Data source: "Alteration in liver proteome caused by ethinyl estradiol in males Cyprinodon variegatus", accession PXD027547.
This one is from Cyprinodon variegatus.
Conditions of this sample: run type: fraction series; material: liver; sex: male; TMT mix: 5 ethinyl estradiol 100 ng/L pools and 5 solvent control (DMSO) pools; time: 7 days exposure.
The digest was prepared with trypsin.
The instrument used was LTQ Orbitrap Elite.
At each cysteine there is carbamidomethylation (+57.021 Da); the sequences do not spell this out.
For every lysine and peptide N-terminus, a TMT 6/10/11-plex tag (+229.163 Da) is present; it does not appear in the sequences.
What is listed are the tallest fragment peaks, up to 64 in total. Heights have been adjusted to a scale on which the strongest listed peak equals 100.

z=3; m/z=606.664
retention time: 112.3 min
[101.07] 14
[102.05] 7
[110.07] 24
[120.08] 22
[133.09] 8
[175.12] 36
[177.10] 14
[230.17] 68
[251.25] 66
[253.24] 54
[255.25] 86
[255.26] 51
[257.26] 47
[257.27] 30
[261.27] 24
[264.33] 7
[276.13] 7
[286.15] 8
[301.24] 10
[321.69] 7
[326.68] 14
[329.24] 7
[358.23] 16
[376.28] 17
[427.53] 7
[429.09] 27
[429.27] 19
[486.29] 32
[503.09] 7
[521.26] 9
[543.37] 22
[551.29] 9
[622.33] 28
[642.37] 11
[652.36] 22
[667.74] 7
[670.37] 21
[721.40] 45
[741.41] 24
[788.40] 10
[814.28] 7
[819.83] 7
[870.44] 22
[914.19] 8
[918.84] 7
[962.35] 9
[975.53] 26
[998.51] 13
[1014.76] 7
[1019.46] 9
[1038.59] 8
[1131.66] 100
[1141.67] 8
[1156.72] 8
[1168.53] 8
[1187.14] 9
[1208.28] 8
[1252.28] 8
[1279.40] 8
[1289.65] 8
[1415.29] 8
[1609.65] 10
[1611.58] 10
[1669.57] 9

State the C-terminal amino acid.
Arginine (R).

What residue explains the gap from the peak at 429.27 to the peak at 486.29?
That is a gap of 57.02, so it matches glycine (G) (residue mass 57.02).

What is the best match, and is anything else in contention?
QAGPSAEQVVATFQR
Match confidence: 99%

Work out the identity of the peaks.
whole tag 230.17
y_6 721.40
y_1 175.12
b_3 486.29
y_5 622.33
b_6 741.41
b_7 870.44
b_5-18 652.36
immonium F 120.08
b_5 670.37
b_2 429.27
b_1 358.23
immonium Q 101.07
b_8 998.51
a_5 642.37
y_4 551.29
y_2-17 286.15
immonium E 102.05

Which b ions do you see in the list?
b1, b2, b3, b5, b6, b7 and b8.

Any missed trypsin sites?
There are none.

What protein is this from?
Prefoldin subunit 2 (A0A3Q2E7N6), residues 21 to 35.